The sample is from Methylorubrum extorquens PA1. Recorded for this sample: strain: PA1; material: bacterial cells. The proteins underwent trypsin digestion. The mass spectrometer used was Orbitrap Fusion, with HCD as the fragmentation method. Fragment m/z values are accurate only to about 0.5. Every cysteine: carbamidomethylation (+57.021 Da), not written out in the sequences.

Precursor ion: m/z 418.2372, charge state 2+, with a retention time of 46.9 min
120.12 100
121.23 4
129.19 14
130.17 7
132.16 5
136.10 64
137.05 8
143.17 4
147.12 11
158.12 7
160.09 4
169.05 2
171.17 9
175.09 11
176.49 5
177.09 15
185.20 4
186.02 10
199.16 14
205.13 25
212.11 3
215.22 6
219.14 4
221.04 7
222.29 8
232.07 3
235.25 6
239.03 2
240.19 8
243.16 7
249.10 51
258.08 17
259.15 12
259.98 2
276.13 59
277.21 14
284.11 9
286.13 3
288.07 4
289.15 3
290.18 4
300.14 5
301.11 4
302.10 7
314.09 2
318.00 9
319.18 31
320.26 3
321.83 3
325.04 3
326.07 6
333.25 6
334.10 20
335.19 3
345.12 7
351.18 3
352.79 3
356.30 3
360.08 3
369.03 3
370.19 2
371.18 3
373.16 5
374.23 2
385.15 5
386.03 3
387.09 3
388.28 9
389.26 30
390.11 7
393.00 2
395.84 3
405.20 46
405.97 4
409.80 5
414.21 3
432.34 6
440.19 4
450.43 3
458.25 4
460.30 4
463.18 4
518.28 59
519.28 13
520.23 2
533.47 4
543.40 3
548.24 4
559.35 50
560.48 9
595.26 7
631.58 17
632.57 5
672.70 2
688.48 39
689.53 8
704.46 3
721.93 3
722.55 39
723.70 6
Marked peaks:
175.09 y1 +R
276.13 y2 +T
405.20 y3 +E
518.28 y4 +I
688.48 y6 +GL
205.13 b2 +FG
158.12 y1-NH3
258.08 y2-H2O
300.14 b3-H2O
177.09 a2
290.18 a3
519.28 y4 isotope
689.53 y6 isotope
Rank 1: FGLIETR
Estimated confidence: 0.99
Modified residues: none | Formula: C38H62N10O11 | Monoisotopic mass: 834.4600 Da | Precursor neutral mass: 834.460 Da